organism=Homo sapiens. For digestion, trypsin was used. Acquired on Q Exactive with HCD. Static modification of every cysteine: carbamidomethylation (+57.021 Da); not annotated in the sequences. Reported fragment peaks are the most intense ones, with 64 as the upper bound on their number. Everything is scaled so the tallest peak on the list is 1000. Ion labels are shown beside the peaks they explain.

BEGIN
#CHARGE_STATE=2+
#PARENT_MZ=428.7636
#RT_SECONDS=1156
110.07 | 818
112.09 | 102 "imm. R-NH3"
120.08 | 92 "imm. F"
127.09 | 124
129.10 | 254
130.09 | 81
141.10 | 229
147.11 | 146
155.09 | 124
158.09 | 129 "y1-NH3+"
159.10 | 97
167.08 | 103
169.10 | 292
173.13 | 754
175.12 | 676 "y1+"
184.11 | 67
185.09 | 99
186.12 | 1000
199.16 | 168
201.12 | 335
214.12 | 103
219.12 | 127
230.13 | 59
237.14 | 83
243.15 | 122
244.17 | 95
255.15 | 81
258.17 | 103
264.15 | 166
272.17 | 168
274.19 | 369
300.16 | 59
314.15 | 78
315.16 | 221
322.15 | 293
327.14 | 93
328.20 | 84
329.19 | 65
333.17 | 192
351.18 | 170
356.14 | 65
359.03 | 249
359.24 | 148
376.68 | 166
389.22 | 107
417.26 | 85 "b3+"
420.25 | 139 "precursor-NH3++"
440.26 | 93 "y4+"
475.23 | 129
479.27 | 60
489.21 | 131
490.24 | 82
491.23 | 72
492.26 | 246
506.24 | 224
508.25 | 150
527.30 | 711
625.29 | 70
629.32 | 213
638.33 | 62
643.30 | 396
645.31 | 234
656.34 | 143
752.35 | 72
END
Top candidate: RFIPPAR [toss-up, 60%]
Precursor neutral mass: 855.513 Da